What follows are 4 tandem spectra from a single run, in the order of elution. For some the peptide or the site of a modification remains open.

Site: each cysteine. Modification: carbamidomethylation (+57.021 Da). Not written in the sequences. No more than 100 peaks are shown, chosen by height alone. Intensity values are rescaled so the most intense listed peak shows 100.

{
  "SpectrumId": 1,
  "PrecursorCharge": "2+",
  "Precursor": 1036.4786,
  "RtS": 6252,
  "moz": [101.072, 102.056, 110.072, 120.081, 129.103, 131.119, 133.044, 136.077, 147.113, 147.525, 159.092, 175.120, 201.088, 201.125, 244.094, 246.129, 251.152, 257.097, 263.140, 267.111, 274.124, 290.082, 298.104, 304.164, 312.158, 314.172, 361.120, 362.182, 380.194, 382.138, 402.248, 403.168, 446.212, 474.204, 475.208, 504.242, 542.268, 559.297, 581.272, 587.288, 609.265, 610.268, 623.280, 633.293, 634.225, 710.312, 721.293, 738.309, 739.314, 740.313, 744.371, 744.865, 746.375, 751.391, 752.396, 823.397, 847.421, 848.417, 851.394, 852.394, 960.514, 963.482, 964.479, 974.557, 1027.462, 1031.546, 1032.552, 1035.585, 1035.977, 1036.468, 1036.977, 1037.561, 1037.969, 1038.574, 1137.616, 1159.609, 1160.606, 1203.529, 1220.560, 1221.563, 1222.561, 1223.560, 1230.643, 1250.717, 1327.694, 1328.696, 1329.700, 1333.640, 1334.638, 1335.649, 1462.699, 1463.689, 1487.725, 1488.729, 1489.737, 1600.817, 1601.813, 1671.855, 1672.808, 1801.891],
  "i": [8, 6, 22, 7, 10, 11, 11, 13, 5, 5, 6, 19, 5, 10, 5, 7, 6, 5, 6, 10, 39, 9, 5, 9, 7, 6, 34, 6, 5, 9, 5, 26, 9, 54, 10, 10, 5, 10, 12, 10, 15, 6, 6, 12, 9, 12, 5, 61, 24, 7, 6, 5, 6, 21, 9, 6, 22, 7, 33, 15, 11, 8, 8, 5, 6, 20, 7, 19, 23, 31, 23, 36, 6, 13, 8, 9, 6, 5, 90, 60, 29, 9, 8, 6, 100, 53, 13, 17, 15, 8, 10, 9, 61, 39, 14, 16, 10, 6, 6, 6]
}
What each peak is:
m/z 175.120: y1
m/z 402.248: y4
m/z 751.391: y6
m/z 963.482: y8
m/z 1220.560: y10
m/z 1333.640: y11
m/z 1462.699: y12
m/z 609.265: b5
m/z 738.309: b6
m/z 851.394: b7
m/z 1203.529: y10-NH3
m/z 201.125: a2
m/z 581.272: a5
m/z 710.312: a6
m/z 823.397: a7
m/z 1027.462: prec-NH3²⁺
m/z 1035.977: prec²⁺
m/z 362.182: internal HEI-H2O
m/z 380.194: internal HEI
m/z 382.138: internal DHE
m/z 101.072: immonium Q
m/z 102.056: immonium E
m/z 110.072: immonium H
m/z 133.044: immonium C(cam)
m/z 136.077: immonium Y
m/z 159.092: immonium W
m/z 610.268: b5+i
m/z 739.314: b6+i
m/z 740.313: b6+2i
m/z 752.396: y6+i
m/z 852.394: b7+i
m/z 964.479: y8+i
m/z 1221.563: y10+i
m/z 1222.561: y10+2i
m/z 1223.560: y10+3i
m/z 1334.638: y11+i
m/z 1335.649: y11+2i
Possible peptides:
- DLQDHEIPCPDYWGGIR picked at isotope +1 - 99%

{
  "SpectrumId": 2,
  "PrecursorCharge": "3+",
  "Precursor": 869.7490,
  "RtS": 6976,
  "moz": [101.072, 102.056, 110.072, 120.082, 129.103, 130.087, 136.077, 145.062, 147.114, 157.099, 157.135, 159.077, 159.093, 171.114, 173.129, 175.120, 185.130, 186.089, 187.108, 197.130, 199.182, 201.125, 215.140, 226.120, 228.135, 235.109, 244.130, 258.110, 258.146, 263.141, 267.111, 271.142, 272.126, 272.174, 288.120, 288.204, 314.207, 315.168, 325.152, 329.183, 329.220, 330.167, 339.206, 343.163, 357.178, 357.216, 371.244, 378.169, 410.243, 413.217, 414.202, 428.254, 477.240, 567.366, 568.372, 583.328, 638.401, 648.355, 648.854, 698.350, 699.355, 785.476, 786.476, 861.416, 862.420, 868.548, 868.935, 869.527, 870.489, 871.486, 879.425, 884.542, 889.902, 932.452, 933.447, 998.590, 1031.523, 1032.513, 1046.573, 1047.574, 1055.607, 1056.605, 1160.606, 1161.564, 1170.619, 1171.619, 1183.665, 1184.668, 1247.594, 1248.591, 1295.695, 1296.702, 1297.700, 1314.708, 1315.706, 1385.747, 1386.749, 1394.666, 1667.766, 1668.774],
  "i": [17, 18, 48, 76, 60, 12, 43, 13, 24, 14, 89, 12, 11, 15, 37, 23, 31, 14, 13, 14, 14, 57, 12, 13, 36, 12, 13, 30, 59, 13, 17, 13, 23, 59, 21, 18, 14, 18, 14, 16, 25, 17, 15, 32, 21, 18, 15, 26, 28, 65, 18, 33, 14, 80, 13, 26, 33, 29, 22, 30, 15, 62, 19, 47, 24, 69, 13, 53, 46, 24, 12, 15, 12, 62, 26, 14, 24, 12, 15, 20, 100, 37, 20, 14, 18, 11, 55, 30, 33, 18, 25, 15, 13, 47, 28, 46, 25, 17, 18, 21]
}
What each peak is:
m/z 147.114: y1
m/z 413.217: y3
m/z 583.328: y5
m/z 698.350: y6
m/z 861.416: y7
m/z 932.452: y8
m/z 1031.523: y9
m/z 1247.594: y11
m/z 1394.666: y12
m/z 1667.766: y15
m/z 185.130: b2
m/z 357.178: b4
m/z 129.103: y1-H2O
m/z 130.087: y1-NH3
m/z 258.146: y2-H2O
m/z 889.902: y16-NH3²⁺
m/z 157.135: a2
m/z 329.183: a4
m/z 228.135: internal GVA
m/z 258.110: internal AAD
m/z 272.126: internal N[Deamidated]GV
m/z 343.163: internal DVQ
m/z 414.202: internal ADVQ
m/z 101.072: immonium Q
m/z 102.056: immonium E
m/z 110.072: immonium H
m/z 120.082: immonium F
m/z 136.077: immonium Y
m/z 699.355: y6+i
m/z 862.420: y7+i
m/z 933.447: y8+i
m/z 1248.591: y11+i
m/z 1668.774: y15+i
Possible peptides:
- ALN[Deamidated]GVAADVQGTDFSEVAYDAVHEK - 85%
- other - 15%

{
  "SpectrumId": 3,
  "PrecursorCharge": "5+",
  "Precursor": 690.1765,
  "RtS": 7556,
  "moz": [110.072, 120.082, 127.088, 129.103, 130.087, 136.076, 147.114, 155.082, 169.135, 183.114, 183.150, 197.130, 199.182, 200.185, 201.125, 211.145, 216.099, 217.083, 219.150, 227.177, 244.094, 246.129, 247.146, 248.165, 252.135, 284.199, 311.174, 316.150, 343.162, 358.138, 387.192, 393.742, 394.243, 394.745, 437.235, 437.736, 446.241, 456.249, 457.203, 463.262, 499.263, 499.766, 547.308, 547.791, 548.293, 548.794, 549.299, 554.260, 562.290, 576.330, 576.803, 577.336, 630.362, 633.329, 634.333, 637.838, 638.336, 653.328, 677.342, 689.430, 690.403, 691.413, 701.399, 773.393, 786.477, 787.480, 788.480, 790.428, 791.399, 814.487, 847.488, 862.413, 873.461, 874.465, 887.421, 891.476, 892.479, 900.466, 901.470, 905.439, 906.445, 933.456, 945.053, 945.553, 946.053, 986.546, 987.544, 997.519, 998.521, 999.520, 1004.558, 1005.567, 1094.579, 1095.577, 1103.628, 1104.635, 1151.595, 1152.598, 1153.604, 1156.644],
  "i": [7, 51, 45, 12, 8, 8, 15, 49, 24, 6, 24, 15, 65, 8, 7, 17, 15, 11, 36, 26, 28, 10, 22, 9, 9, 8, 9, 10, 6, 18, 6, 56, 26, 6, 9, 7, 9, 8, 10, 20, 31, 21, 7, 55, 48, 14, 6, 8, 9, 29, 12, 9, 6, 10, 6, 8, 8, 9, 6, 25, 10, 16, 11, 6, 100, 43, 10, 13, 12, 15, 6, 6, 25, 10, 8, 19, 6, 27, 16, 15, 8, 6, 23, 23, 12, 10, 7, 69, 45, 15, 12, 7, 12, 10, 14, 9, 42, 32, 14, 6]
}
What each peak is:
m/z 147.114: y1
m/z 248.165: y2
m/z 786.477: y7
m/z 393.742: y7²⁺
m/z 945.053: y19²⁺
m/z 701.399: y21³⁺
m/z 247.146: b2
m/z 562.290: b5
m/z 633.329: b6
m/z 791.399: b8
m/z 905.439: b9
m/z 129.103: y1-H2O
m/z 130.087: y1-NH3
m/z 773.393: b8-H2O
m/z 887.421: b9-H2O
m/z 219.150: a2
m/z 311.174: internal NPV
m/z 316.150: internal VSE
m/z 343.162: internal VNE
m/z 358.138: internal NEN
m/z 387.192: internal SEVA
m/z 457.203: internal VNEN
m/z 554.260: internal PVNEN
m/z 653.328: internal PVNENV
m/z 110.072: immonium H
m/z 120.082: immonium F
m/z 394.243: y7²⁺+i
m/z 394.745: y7²⁺+2i
m/z 634.333: b6+i
m/z 787.480: y7+i
m/z 788.480: y7+2i
m/z 906.445: b9+i
m/z 945.553: y19²⁺+i
m/z 946.053: y19²⁺+2i
Possible peptides:
- FVSEVAGTNPVNENVPVVGGHSGVTIVPLLSQTK picked at isotope +1 - 80%
- other - 20%

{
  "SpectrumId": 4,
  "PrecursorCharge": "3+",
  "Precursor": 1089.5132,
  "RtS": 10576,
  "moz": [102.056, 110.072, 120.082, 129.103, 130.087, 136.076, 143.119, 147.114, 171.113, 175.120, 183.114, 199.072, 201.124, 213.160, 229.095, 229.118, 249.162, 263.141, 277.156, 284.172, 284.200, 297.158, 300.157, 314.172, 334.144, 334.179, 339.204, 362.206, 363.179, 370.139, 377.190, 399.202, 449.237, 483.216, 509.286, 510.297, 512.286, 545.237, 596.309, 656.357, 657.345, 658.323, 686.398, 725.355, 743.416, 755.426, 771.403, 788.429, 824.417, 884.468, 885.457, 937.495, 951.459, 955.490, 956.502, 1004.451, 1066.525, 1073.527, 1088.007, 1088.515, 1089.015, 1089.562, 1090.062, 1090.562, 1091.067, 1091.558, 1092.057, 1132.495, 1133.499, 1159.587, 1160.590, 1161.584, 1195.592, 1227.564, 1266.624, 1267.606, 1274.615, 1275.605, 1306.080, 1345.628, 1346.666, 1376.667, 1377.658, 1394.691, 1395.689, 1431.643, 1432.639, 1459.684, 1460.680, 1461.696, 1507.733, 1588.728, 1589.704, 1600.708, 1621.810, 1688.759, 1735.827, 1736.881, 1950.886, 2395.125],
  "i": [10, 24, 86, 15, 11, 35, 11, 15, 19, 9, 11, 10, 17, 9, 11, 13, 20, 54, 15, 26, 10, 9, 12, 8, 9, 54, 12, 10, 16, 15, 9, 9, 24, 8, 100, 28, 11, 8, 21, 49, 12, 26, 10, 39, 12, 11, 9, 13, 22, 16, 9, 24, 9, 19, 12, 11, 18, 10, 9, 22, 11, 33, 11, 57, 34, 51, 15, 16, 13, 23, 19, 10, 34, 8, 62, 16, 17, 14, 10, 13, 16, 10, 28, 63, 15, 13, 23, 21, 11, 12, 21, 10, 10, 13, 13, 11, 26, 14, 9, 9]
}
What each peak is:
m/z 147.114: y1
m/z 284.172: y2
m/z 509.286: y4
m/z 656.357: y5
m/z 755.426: y6
m/z 884.468: y7
m/z 955.490: y8
m/z 1159.587: y10
m/z 1274.615: y11
m/z 1345.628: y12
m/z 1459.684: y13
m/z 1588.728: y14
m/z 171.113: b2
m/z 284.200: b3
m/z 1132.495: b13
m/z 1431.643: b16
m/z 129.103: y1-H2O
m/z 130.087: y1-NH3
m/z 937.495: y8-H2O
m/z 1227.564: b14-H2O
m/z 143.119: a2
m/z 300.157: internal IAD
m/z 314.172: internal EIA
m/z 363.179: internal PQH
m/z 102.056: immonium E
m/z 110.072: immonium H
m/z 120.082: immonium F
m/z 956.502: y8+i
m/z 1133.499: b13+i
m/z 1160.590: y10+i
m/z 1161.584: y10+2i
m/z 1432.639: b16+i
m/z 1460.680: y13+i
m/z 1461.696: y13+2i
Possible peptides:
- LGLSGGGDMAGSEIADFVENADGFAEVFPQHK picked at isotope +1 - 80%
- other - 20%

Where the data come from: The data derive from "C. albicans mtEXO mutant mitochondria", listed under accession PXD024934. The sample material stems from Candida albicans. The sample: material: isolated mitochondria; extract: FASP trypsin digest. Proteolytic enzyme: trypsin. Tandem mass spectra were obtained on LTQ Orbitrap Elite by means of HCD fragmentation.